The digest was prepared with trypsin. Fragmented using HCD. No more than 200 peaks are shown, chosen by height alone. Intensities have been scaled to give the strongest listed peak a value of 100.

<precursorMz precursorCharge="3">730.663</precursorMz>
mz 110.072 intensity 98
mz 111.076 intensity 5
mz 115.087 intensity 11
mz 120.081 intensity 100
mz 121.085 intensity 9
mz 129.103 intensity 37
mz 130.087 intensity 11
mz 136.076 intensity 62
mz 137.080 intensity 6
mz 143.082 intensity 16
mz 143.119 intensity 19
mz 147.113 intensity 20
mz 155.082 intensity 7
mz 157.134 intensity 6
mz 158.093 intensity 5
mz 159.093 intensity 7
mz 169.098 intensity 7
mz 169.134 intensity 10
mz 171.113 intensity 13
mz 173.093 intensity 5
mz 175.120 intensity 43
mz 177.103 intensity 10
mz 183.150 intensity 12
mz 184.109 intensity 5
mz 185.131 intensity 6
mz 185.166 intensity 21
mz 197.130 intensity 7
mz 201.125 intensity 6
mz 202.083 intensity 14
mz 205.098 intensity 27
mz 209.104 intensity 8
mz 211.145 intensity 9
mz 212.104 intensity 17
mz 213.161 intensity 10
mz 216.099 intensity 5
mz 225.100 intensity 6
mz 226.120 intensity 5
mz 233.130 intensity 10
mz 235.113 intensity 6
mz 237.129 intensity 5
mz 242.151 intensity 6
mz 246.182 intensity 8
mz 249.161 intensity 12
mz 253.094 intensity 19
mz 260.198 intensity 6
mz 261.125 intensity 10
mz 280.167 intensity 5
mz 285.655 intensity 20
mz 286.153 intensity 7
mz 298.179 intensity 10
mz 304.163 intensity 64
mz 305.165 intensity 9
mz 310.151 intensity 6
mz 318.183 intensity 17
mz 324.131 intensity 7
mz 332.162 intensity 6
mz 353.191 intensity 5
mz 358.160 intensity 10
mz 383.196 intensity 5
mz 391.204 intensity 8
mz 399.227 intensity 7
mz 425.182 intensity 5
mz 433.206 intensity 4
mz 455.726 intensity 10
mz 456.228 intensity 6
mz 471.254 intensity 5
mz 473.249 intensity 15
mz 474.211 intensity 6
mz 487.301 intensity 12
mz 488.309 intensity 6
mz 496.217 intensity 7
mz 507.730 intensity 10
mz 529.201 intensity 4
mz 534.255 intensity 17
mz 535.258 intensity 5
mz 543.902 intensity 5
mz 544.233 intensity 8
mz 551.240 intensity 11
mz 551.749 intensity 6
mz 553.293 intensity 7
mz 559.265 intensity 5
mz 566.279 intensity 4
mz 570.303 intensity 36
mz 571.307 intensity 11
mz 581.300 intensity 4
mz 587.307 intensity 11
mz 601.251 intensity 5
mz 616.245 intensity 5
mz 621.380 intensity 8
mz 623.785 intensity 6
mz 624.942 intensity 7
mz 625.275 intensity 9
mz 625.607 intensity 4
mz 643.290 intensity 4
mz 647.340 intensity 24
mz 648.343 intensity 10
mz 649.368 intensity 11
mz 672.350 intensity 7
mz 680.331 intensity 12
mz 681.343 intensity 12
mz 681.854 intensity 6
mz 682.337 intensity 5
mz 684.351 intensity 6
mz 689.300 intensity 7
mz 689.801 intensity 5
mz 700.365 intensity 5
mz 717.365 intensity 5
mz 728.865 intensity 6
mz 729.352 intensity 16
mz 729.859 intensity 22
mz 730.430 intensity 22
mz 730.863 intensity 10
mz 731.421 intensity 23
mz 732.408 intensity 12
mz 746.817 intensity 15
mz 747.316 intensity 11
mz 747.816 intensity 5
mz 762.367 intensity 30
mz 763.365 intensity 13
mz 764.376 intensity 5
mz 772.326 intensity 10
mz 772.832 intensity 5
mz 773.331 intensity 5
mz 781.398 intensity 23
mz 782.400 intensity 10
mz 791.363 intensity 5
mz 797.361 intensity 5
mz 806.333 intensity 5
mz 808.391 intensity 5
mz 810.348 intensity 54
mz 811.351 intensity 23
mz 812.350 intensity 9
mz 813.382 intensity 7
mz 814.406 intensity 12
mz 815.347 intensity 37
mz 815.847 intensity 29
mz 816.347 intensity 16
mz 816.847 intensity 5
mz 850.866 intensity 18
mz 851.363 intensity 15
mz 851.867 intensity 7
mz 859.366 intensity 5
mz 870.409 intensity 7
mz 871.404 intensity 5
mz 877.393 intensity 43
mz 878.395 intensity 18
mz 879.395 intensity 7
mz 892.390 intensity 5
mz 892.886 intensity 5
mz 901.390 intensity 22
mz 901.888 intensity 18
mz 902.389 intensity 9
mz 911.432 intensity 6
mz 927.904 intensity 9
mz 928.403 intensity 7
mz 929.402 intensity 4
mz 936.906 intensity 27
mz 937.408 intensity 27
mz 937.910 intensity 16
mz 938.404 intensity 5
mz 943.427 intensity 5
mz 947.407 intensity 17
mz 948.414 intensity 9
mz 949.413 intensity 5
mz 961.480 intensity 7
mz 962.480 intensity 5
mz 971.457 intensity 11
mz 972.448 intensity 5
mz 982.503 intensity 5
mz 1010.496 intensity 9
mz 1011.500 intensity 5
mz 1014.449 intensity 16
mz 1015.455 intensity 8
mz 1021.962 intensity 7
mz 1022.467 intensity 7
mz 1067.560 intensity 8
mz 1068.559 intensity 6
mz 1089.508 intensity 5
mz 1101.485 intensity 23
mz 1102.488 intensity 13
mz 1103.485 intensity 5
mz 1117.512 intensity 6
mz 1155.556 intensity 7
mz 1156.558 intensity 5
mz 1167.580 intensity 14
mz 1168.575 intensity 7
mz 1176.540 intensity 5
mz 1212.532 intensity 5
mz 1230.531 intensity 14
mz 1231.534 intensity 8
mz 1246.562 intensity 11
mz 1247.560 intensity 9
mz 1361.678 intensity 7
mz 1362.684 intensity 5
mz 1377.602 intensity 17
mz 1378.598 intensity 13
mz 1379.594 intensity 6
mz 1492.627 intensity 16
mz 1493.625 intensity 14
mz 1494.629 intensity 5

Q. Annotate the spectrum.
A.
- y1 +R, 175.12
- y2 +E, 304.16
- y3 +E, 433.21
- y4 +T, 534.26
- y5 +I, 647.34
- y6 +D, 762.37
- y7 +D, 877.39
- y8 +H, 1014.45
- y8^2, 507.73
- y9 +S, 1101.49
- y10 +E, 1230.53
- y11 +F, 1377.60
- y11^2, 689.30
- y12 +D, 1492.63
- y12^2, 746.82
- y13^2 +H, 815.35
- y14^2 +A, 850.87
- y15^2 +T, 901.39
- y16^2 +A, 936.91
- y16^3, 624.94
- y18^2 +GI, 1021.96
- b2 +FG, 205.10
- b3 +I, 318.18
- b10, 1089.51
- b11 +S, 1176.54
- b14^2 +HDD, 772.33
- y1-NH3, 158.09
- y2-H2O, 286.15
- y13-H2O^2, 806.33
- y15-H2O^2, 892.39
- y16-H2O^2, 927.90
- a2, 177.10
- internal-GI-CO, 143.12
- internal-AT-H2O, 155.08
- internal-IA-CO, 157.13
- internal-GI, 171.11
- internal-AT, 173.09
- internal-IA, 185.13
- internal-AH, 209.10
- internal-SH, 225.10
- internal-GIA, 242.15
- internal-HD, 253.09
- internal-TAH, 310.15
- internal-AHD, 324.13
- internal-TAHD, 425.18
- immonium H, 110.07
- immonium F, 120.08
- immonium H M+1, 111.08
- immonium F M+1, 121.09
- y2 M+1, 305.17
- y4 M+1, 535.26
- y16^3 M+1, 625.28
- y16^3 M+2, 625.61
- y5 M+1, 648.34
- y11^2 M+1, 689.80
- y12^2 M+1, 747.32
- y12^2 M+2, 747.82
- y6 M+1, 763.37
- y6 M+2, 764.38
- b14^2 M+1, 772.83
- b14^2 M+2, 773.33
- y13^2 M+1, 815.85
- y13^2 M+2, 816.35
- y13^2 M+3, 816.85
- y14^2 M+1, 851.36
- y14^2 M+2, 851.87
- y7 M+1, 878.40
- y7 M+2, 879.40
- y15-H2O^2 M+1, 892.89
- y15^2 M+1, 901.89
- y15^2 M+2, 902.39
- y16-H2O^2 M+1, 928.40
- y16^2 M+1, 937.41
- y16^2 M+2, 937.91
- y16^2 M+3, 938.40
- y8 M+1, 1015.46
- y18^2 M+1, 1022.47
- y9 M+1, 1102.49
- y9 M+2, 1103.49
- y10 M+1, 1231.53
- y11 M+1, 1378.60
- y11 M+2, 1379.59
- y12 M+1, 1493.63
- y12 M+2, 1494.63

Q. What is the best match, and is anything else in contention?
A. FGIATAHDFESHDDITEER
Certainty: 99%